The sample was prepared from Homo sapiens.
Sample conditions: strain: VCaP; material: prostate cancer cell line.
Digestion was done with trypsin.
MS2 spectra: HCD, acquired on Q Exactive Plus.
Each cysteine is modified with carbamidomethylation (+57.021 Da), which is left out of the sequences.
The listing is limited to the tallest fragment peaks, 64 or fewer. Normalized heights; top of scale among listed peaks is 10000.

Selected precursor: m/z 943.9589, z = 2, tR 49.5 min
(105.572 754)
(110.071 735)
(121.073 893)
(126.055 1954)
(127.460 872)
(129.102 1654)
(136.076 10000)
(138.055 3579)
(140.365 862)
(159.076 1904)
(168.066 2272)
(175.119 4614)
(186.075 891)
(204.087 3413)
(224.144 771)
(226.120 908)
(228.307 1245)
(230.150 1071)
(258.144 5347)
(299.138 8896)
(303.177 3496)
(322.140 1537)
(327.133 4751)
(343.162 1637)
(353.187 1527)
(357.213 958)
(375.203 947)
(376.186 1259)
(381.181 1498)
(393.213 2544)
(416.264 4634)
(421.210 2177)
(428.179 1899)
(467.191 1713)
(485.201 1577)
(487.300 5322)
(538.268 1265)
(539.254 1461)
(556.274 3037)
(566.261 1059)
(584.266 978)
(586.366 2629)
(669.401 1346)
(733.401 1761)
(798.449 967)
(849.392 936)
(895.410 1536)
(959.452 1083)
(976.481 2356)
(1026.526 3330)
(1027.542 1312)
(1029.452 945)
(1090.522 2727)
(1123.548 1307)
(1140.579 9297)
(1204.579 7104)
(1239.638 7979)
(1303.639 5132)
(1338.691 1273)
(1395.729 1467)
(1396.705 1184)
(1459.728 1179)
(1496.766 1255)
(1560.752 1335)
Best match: YYTGVVNNNEM[+15.9949]VALQR
P(correct): 0.99
Competing matches: none close
Bond coverage: 13 of 15; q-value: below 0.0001; Protein: Helicase-like transcription factor (HLTF, Q14527); Residues: 72-87; Stretches of unproven order: N9-E10
Peak assignments:
- 136.076: imm. Y
- 159.076: internal TG
- 175.119: y1
- 258.144: internal TGV
- 299.138: a2
- 303.177: y2
- 322.140: internal YTG
- 327.133: b2
- 357.213: internal TGVV
- 416.264: y3
- 421.210: internal YTGV
- 428.179: b3
- 467.191: b4-H2O
- 485.201: b4
- 487.300: y4
- 556.274: a5
- 566.261: b5-H2O
- 584.266: b5
- 586.366: y5
- 669.401: y6-CH4SO
- 733.401: y6
- 798.449: y7-CH4SO
- 959.452: y8-NH3
- 976.481: y8
- 1026.526: y9-CH4SO
- 1090.522: y9
- 1140.579: y10-CH4SO
- 1204.579: y10
- 1239.638: y11-CH4SO
- 1303.639: y11
- 1395.729: y13-CH4SO
- 1459.728: y13
- 1560.752: y14